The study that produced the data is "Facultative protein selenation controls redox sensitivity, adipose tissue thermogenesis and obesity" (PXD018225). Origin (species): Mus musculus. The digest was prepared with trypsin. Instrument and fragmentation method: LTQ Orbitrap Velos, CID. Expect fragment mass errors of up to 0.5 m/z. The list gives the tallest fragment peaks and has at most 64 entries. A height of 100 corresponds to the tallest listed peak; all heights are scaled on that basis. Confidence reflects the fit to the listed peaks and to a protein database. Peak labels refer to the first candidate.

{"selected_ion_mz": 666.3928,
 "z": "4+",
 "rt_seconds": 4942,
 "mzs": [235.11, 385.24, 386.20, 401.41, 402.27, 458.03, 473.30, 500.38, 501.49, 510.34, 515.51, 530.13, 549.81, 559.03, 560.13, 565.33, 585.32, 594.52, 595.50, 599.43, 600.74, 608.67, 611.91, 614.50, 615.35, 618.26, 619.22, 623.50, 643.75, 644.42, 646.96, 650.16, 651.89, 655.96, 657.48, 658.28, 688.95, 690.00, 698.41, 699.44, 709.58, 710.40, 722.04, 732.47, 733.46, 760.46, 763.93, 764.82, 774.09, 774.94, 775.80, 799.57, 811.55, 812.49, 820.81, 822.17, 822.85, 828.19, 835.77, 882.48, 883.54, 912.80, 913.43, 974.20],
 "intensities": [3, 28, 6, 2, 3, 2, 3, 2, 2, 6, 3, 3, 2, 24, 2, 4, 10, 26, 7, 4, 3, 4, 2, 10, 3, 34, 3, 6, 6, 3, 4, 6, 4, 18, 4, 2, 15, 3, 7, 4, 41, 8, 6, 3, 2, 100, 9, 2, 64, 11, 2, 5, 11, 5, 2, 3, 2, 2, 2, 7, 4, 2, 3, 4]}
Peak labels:
* 385.24 = y3
* 500.38 = y4
* 599.43 = y5
* 698.41 = y6
* 811.55 = y7
* 559.03 = y10(2+)
* 623.50 = y11(2+)
* 709.58 = b9(2+)
* 774.09 = b10(2+)
* 594.52 = b12(3+)
* 618.26 = b13(3+)
* 655.96 = b14(3+)
* 688.95 = b15(3+)
* 760.46 = b17(3+)
* 614.50 = y11-18(2+)
* 386.20 = y3 iso1
* 699.44 = y6 iso1
* 812.49 = y7 iso1
Rank 1: (+229.16)-K(+229.16)TLISGMIDEPHAIVVDPLR
Posterior probability: 99%
Modifications: a TMT 6/10/11-plex tag on the N-terminus and a TMT 6/10/11-plex tag on K1 | Matched intensity: 69% | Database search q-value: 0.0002 | Protein: Prolow-density lipoprotein receptor-related protein 1 (Lrp1, Q91ZX7)